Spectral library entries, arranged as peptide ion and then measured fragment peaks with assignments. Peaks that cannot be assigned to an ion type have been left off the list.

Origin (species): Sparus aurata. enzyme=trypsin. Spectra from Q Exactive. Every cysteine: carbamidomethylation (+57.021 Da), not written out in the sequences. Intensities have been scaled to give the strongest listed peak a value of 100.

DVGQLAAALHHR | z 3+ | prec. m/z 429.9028
101.07 8 imm(Q)
110.07 21 imm(H)
175.12 30 y1
187.11 100 a2
215.10 14 b2
299.17 13 int(GQL)
312.18 9 y2
322.19 12 int(ALH)
388.22 9 y7++
444.76 7 y8++
449.23 10 y3
537.30 6 y10++
562.32 8 y4
633.35 12 y5
704.39 16 y6
775.43 18 y7
888.51 9 y8
Confidence: 99%

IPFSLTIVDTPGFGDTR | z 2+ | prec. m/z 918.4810
183.15 20 a2
211.14 30 b2
276.17 100 y2
314.15 27 int(PFS-H2O)
332.16 38 int(PFS)
358.21 10 b3
417.25 15 a4
427.23 41 b4-H2O
445.24 42 b4
546.29 13 int(PFSLT)
641.36 36 b6-H2O
659.37 22 b6
749.36 55 y7
772.46 10 b7
850.40 84 y8
965.43 47 y9
1064.50 88 y10
1177.58 46 y11
1278.63 68 y12
1391.72 16 y13
1478.74 28 y14
1625.81 18 y15
Confidence: 99%

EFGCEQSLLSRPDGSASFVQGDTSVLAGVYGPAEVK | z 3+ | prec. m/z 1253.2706
259.11 9 b2-H2O
298.14 9 int(PAE)
355.16 13 int(GPAE)
543.31 39 y5
600.33 69 y6
763.39 74 y7
820.28 11 b7-H2O
862.46 13 y8
911.40 10 b17++
919.48 100 y9
976.43 10 b18-NH3++
990.52 79 y10
1046.46 10 b9-H2O
1098.50 10 b20++
1103.60 80 y11
1202.67 25 y12
1289.58 16 b11-H2O
1307.59 35 b11
1347.66 16 y27++
1390.74 27 y14
1404.20 15 y28++
1519.67 21 b13
1562.79 56 y16
1673.83 12 y17-NH3
1690.86 25 y17
1734.76 9 b16
1789.92 10 y18
2039.94 11 a19
2067.93 15 b19
2068.93 33 b19 M+1
2195.98 10 b20
Confidence: 99%

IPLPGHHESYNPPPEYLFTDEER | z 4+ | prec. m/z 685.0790
211.14 26 b2
304.16 20 y2
324.15 13 int(PPE)
421.21 38 int(PPPE)
433.20 23 y3
548.23 25 y4
584.27 16 int(PPPEY)
623.30 64 b11++
649.27 56 y5
671.83 19 b12++
796.34 100 y6
833.40 20 b15++
909.42 23 y7
914.94 9 b16++
1072.49 12 y8
1245.59 43 b11
1298.58 19 y10
Confidence: 99%

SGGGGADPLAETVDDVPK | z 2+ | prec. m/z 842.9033
129.10 44 y1-H2O
130.09 12 y1-NH3
145.06 12 b2
147.11 32 y1
173.13 11 int(TV-CO)
183.15 15 int(PL-CO)
197.13 10 int(VP)
201.12 36 int(TV)
211.14 13 int(PL)
226.15 12 y2-H2O
244.09 14 int(GAD)
244.16 94 y2
259.10 14 b4
282.18 10 int(PLA)
298.11 29 b5-H2O
301.11 20 int(GGAD)
316.12 17 b5
343.23 15 y3
359.17 11 a6
369.15 36 b6-H2O
387.16 24 b6
411.22 20 int(PLAE)
458.26 10 y4
484.18 30 b7-H2O
502.19 58 b7
573.29 13 y5
592.31 26 y11++
672.35 10 y6
712.32 16 b9
773.40 28 y7
783.36 11 b10
902.44 32 y8
973.48 40 y9
1086.56 15 y10
1183.62 100 y11
1298.64 31 y12
Confidence: 99%